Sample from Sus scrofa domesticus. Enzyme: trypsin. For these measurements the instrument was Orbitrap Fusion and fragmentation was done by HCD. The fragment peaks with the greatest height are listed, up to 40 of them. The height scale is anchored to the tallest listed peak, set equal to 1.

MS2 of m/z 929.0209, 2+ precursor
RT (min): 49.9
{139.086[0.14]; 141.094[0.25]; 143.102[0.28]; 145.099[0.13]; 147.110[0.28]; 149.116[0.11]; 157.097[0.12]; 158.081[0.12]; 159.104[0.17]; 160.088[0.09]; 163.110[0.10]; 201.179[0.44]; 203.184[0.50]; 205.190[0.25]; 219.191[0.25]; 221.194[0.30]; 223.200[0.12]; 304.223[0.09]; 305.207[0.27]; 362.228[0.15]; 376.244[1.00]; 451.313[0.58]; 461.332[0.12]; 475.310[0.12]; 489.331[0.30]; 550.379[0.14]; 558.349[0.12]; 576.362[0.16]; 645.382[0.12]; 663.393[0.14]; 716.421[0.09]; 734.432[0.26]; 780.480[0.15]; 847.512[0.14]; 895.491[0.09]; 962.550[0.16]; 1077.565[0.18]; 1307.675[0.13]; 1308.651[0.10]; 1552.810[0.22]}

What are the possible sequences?
1) [iTRAQ8plex]-ALSSALDDTEVK[iTRAQ8plex] 0.99

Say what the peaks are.
y1 at 451.31, y2 at 550.38, y4 at 780.48, y5 at 895.49, b1 at 376.24, b2 at 489.33, b3 at 576.36, b4 at 663.39, b5 at 734.43, b6 at 847.51, b7 at 962.55, b8 at 1077.57, b10 at 1307.68, b3-H2O at 558.35, b4-H2O at 645.38, b5-H2O at 716.42, a2 at 461.33

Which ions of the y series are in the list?
y1, y2, y4 and y5.

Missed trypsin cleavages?
Missed cleavages: none.

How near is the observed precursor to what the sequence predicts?
A theoretical m/z of 929.0249 puts the error at -4.3 ppm.